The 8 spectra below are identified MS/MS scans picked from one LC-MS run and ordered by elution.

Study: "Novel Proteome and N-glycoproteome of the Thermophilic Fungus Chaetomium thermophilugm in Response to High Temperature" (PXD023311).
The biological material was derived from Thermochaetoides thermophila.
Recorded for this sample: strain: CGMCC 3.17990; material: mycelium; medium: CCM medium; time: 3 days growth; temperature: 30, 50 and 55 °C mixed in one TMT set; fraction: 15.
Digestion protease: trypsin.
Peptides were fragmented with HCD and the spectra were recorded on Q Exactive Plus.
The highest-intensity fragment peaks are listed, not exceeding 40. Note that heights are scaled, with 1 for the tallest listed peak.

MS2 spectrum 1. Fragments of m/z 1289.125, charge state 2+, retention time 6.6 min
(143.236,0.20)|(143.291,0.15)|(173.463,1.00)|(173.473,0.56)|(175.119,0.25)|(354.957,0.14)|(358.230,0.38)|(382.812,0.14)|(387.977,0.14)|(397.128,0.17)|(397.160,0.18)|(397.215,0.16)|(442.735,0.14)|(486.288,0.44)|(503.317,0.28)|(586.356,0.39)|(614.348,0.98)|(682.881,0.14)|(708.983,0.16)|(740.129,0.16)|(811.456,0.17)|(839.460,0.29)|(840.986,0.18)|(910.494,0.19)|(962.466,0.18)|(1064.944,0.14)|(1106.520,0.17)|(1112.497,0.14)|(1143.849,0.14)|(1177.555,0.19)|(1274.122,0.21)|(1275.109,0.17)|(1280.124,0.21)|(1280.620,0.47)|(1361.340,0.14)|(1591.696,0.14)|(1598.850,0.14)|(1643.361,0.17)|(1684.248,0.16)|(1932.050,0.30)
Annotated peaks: 175.119 y1 | 358.230 b1 | 486.288 b2 | 586.356 a3 | 614.348 b3 | 839.460 b5 | 910.494 b6 | 962.466 y9 | 1106.520 y11 | 1177.555 y12 | 1280.124 p-18^2+ | 1280.620 p-17^2+
Putative IDs:
* [+229.1629]-QQQPQASSSSAAAGSSSSAAQQQR | probable, 90%

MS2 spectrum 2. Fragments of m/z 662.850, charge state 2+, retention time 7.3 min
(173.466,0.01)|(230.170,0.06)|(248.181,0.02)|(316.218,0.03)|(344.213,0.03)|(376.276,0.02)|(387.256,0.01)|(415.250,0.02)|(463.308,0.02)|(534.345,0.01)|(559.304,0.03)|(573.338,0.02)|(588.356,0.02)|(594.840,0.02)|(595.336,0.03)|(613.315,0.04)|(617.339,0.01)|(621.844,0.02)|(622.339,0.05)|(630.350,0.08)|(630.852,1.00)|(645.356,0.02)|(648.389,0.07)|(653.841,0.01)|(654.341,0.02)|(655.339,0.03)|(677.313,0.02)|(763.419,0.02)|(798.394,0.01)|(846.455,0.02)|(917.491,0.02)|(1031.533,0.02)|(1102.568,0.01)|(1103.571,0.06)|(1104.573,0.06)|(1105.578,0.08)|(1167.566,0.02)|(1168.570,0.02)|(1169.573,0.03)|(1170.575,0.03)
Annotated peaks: 230.170 tag ion | 316.218 a1 | 344.213 b1 | 376.276 y1 | 387.256 a2 | 415.250 b2 | 463.308 y2 | 534.345 y3 | 613.315 b4-64 | 630.852 p-64^2+ | 648.389 y4 | 653.841 p-18^2+ | 654.341 p-17^2+ | 677.313 b4 | 763.419 y5 | 798.394 b6-64 | 846.455 y6-64 | 917.491 y7-64
Putative IDs:
* [+229.1629]-NAM[+15.9949]DNASK[+229.1629] | probable, 90%

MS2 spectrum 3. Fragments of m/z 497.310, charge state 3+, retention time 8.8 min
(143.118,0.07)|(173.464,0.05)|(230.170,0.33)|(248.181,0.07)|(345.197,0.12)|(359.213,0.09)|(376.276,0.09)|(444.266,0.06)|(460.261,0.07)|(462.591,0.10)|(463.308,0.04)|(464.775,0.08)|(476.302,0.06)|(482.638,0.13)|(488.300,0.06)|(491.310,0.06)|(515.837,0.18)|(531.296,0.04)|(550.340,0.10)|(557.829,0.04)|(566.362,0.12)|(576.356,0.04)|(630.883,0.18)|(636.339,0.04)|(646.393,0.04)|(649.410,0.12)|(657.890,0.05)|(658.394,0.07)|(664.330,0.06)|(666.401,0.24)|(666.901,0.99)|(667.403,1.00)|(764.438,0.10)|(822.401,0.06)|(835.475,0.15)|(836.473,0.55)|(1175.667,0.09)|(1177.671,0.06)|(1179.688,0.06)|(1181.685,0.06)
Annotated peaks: 230.170 tag ion | 359.213 b1 | 376.276 y1 | 460.261 b2 | 491.310 p-18^3+ | 515.837 y5^2+ | 557.829 b6^2+ | 566.362 y6^2+ | 576.356 y3
Putative IDs:
* [+229.1629]-ETPK[+229.1629]AEK[+229.1629] | probable, 90%

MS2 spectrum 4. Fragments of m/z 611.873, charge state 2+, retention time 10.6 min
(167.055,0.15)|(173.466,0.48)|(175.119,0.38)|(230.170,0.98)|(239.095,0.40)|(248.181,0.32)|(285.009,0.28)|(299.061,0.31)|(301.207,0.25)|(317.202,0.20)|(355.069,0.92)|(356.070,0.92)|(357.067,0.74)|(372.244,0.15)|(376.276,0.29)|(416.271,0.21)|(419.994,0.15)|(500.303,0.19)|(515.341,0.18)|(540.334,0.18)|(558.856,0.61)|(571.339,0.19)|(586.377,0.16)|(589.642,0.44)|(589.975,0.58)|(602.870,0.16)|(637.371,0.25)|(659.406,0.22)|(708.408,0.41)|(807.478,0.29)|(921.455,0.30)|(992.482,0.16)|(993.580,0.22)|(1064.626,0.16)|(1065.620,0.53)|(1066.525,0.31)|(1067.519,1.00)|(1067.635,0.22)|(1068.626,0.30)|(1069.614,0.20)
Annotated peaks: 230.170 tag ion | 317.202 b1 | 376.276 y1 | 416.271 b2 | 515.341 b3 | 586.377 b4 | 602.870 p-18^2+ | 637.371 y4 | 708.408 y5 | 807.478 y6
Putative IDs:
* [+229.1629]-SVVASSSK[+229.1629] | probable, 90%

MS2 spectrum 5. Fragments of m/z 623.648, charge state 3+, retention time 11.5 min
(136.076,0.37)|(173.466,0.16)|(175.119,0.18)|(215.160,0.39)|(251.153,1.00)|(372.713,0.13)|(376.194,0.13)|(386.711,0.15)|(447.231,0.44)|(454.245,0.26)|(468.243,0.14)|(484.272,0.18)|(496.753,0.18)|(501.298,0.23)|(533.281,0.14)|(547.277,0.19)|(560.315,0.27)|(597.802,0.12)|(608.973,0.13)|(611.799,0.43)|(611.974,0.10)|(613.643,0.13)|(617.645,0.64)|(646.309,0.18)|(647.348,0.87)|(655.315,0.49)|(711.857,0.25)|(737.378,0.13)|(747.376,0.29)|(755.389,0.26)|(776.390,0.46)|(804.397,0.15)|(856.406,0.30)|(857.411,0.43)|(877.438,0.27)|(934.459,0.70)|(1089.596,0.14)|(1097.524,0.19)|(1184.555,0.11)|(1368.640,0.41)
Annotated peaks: 136.076 imm Y | 175.119 y1 | 251.153 b2^2+ | 376.194 y3 | 386.711 b5^2+ | 447.231 y4 | 468.243 b6^2+ | 484.272 b2-17 | 496.753 b7^2+ | 501.298 b2 | 547.277 b8^2+ | 560.315 y5 | 611.799 b9^2+ | 617.645 p-18^3+ | 646.309 b10-18^2+ | 647.348 y6 | 655.315 b10^2+ | 711.857 b11^2+ | 747.376 b12^2+ | 755.389 b5-17 | 776.390 y7 | 804.397 b13^2+ | 877.438 y8 | 934.459 y9 | 1097.524 y10 | 1184.555 y11 | 1368.640 y13
Putative IDs:
* [+229.1629]-RDPSSYGTESLANSR | confident, 99%

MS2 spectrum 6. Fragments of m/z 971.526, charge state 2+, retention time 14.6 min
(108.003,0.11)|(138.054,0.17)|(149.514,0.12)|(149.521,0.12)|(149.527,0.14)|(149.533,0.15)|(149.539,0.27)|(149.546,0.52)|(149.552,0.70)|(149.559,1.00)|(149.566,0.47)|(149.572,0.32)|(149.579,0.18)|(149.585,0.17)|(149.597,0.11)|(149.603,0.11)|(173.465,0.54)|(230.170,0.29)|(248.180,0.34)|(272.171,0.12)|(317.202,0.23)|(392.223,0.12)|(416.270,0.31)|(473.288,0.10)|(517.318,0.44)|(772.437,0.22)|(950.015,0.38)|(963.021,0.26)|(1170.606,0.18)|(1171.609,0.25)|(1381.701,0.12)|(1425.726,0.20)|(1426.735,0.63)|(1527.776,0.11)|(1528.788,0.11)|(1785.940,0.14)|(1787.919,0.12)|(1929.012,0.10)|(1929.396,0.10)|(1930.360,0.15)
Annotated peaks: 230.170 tag ion | 272.171 y2 | 317.202 b1 | 416.270 b2 | 517.318 b3 | 772.437 b6 | 1170.606 y12 | 1171.609 y12 isotope | 1425.726 y15
Putative IDs:
* [+229.1629]-SVTPGTPSTTGGSTPIPR | probable, 90%

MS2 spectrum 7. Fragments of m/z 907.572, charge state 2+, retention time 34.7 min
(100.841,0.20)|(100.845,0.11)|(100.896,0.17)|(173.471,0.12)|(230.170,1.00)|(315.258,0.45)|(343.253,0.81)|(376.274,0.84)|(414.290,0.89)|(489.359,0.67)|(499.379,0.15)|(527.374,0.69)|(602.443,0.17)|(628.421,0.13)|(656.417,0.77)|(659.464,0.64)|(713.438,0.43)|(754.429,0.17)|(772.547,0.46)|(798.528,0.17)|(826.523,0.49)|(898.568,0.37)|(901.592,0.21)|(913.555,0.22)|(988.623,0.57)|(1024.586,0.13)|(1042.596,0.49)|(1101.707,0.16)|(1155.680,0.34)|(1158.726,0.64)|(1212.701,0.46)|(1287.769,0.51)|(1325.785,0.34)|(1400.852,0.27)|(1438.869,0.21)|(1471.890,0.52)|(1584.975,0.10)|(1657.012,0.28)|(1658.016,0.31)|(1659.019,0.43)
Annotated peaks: 230.170 tag ion | 315.258 a1 | 343.253 b1 | 376.274 y1 | 414.290 b2 | 489.359 y2 | 499.379 a3 | 527.374 b3 | 602.443 y3 | 628.421 a4 | 656.417 b4 | 659.464 y4 | 713.438 b5 | 772.547 y5 | 798.528 a6 | 826.523 b6 | 898.568 p-18^2+ | 901.592 y6 | 913.555 b7 | 988.623 y7 | 1024.586 b8-18 | 1042.596 b8 | 1101.707 y8 | 1155.680 b9 | 1158.726 y9 | 1212.701 b10 | 1287.769 y10 | 1325.785 b11 | 1400.852 y11 | 1438.869 b12 | 1471.890 y12
Putative IDs:
* [+229.1629]-IAIEGLSELGILK[+229.1629] | confident, 99%

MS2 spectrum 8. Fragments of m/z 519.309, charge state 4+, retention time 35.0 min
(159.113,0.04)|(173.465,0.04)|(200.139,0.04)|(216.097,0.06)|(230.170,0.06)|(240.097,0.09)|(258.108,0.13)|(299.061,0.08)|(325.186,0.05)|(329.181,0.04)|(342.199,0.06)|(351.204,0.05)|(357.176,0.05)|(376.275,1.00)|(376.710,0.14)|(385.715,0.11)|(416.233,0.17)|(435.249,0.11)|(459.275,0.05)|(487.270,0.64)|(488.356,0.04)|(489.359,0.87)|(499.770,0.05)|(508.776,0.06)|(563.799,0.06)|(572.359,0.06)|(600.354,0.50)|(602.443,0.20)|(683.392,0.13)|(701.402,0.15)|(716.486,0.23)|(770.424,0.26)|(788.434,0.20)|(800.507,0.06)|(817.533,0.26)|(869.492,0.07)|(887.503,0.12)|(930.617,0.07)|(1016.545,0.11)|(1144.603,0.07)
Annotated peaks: 216.097 TN internal | 230.170 tag ion | 240.097 EQ-18 internal | 258.108 EQ internal | 329.181 ITN internal | 357.176 VEQ internal | 376.275 y1 | 416.233 b2 | 459.275 a3 | 487.270 b3 | 489.359 y2 | 572.359 a4 | 600.354 b4 | 602.443 y3 | 683.392 b5-18 | 701.402 b5 | 716.486 y4 | 770.424 b6-18 | 788.434 b6 | 800.507 y5-17 | 817.533 y5 | 869.492 b7-18 | 887.503 b7 | 930.617 y6 | 1016.545 b8 | 1144.603 b9
Putative IDs:
* [+229.1629]-ADALTSVEQITNLLK[+229.1629] | confident, 99%